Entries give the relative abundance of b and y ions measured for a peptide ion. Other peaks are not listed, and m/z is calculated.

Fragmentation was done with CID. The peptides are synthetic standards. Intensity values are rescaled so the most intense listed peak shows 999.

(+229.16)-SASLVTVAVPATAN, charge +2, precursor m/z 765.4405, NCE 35
305.15	10	y3
473.24	719	y5
572.30	130	y6
643.34	210	y7
687.42	50	b5
742.41	20	y8
788.47	20	b6
843.46	30	y9
887.54	300	b7
958.58	180	b8
1057.65	999	b9
1225.74	10	b11

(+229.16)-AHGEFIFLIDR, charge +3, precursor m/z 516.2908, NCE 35
175.12	70	y1
219.64	40	b2²⁺
248.15	40	b3²⁺
290.15	50	y2
301.21	20	b1
312.67	230	b4²⁺
332.19	40	y5²⁺
386.20	999	b5²⁺
388.74	20	y6²⁺
403.23	310	y3
438.27	100	b2
442.75	769	b6²⁺
462.27	30	y7²⁺
495.29	60	b3
572.82	190	b8²⁺
624.33	160	b4
629.36	40	b9²⁺
663.38	919	y5
686.88	50	b10²⁺
771.40	170	b5
776.47	160	y6
884.48	90	b6
923.53	80	y7
1031.55	10	b7

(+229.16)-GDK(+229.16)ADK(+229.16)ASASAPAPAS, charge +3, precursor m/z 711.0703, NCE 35
274.14	80	y3
380.24	10	b3²⁺
402.22	10	b2
442.23	40	y5
473.27	70	b5²⁺
513.27	10	y6
671.34	10	y8
687.42	20	b7²⁺
730.94	10	b8²⁺
766.46	30	b9²⁺
809.97	100	b10²⁺
830.51	10	b4
845.49	310	b11²⁺
865.50	20	y14²⁺
894.02	40	b12²⁺
929.54	999	b13²⁺
945.54	20	b5
1186.66	20	y11

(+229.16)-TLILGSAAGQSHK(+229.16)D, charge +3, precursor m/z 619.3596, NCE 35
314.68	245	y3²⁺
331.22	88	b1
358.20	281	y4²⁺
422.23	35	y5²⁺
444.30	175	b2
450.74	561	y6²⁺
486.26	386	y7²⁺
491.30	649	y2
521.78	123	y8²⁺
557.39	579	b3
565.29	999	y9²⁺
593.80	421	y10²⁺
628.36	491	y3
650.35	123	y11²⁺
670.47	210	b4
683.39	298	b12²⁺
706.89	105	y12²⁺
715.39	614	y4
727.49	175	b5
763.43	210	y13²⁺
814.52	368	b6
843.45	70	y5
885.56	263	b7
900.47	333	y6
956.60	333	b8
971.51	123	y7
1013.62	158	b9
1042.55	35	y8
1141.68	105	b10
1186.60	18	y10
1228.71	123	b11

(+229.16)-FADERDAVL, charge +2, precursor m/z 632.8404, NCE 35
231.17	40	y2
287.17	10	y5²⁺
377.24	60	b1
417.23	10	y4
424.73	40	b5²⁺
448.28	40	b2
482.24	280	b6²⁺
517.76	180	b7²⁺
563.30	999	b3
567.29	440	b8²⁺
573.34	130	y5
692.35	70	b4
702.38	829	y6
817.41	40	y7
888.44	40	y8
1034.51	10	b7

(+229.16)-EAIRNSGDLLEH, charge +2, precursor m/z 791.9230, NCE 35
285.12	30	y2
359.21	70	b1
398.20	20	y3
430.25	20	b2
442.71	10	y8²⁺
511.29	120	y4
536.78	360	b8²⁺
543.33	30	b3
593.32	90	b9²⁺
612.82	30	y11²⁺
626.31	10	y5
649.87	170	b10²⁺
683.34	60	y6
699.44	40	b4
714.39	999	b11²⁺
770.37	210	y7
813.48	20	b5
884.41	10	y8
900.51	20	b6
957.53	10	b7
1040.51	20	y9
1072.56	290	b8
1185.64	50	b9
1224.63	40	y11
1298.73	110	b10
1427.77	270	b11

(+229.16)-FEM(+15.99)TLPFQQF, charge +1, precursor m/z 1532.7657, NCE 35
506.28	130	b2
653.32	70	b3
666.32	150	y5
754.36	230	b4
779.41	40	y6
867.45	999	b5
964.50	20	b6
1027.49	10	y8
1111.57	210	b7
1156.53	10	y9
1239.63	340	b8
1367.69	440	b9

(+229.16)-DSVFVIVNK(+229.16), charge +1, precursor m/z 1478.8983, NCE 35
432.23	60	b2
490.32	140	y2
531.30	170	b3
589.39	260	y3
678.37	460	b4
702.47	270	y4
777.43	839	b5
801.54	120	y5
890.52	909	b6
948.61	250	y6
989.59	619	b7
1047.68	70	y7
1103.63	300	b8
1134.71	999	y8

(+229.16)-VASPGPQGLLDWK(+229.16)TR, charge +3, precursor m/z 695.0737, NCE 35
276.17	10	y2
317.22	10	y3²⁺
329.24	140	b1
400.28	160	b2
410.26	999	y4²⁺
467.77	60	y5²⁺
487.31	260	b3
524.31	30	y6²⁺
580.85	40	y7²⁺
584.36	10	b4
609.36	80	y8²⁺
633.42	40	y3
641.38	190	b5
673.39	90	y9²⁺
721.92	150	y10²⁺
750.43	110	y11²⁺
798.96	769	y12²⁺
819.50	240	y4
842.47	250	y13²⁺
866.49	60	b7
877.99	519	y14²⁺
904.53	70	b13²⁺
923.51	80	b8
934.53	120	y5
955.05	130	b14²⁺
1036.60	40	b9
1047.61	80	y6
1149.68	20	b10
1160.70	20	y7
1217.72	50	y8
1264.71	240	b11
1442.83	20	y10
1499.85	10	y11
1596.91	10	y12

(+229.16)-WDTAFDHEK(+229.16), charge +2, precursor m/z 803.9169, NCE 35
376.28	370	y1
416.25	70	b1
488.26	10	y6²⁺
505.32	150	y2
531.28	430	b2
538.78	20	y7²⁺
596.30	10	y8²⁺
632.32	90	b3
642.38	999	y3
703.36	110	b4
757.40	90	y4
850.43	90	b5
904.47	90	y5
965.46	959	b6
975.51	80	y6
1076.56	360	y7
1102.52	90	b7
1191.58	110	y8
1231.56	180	b8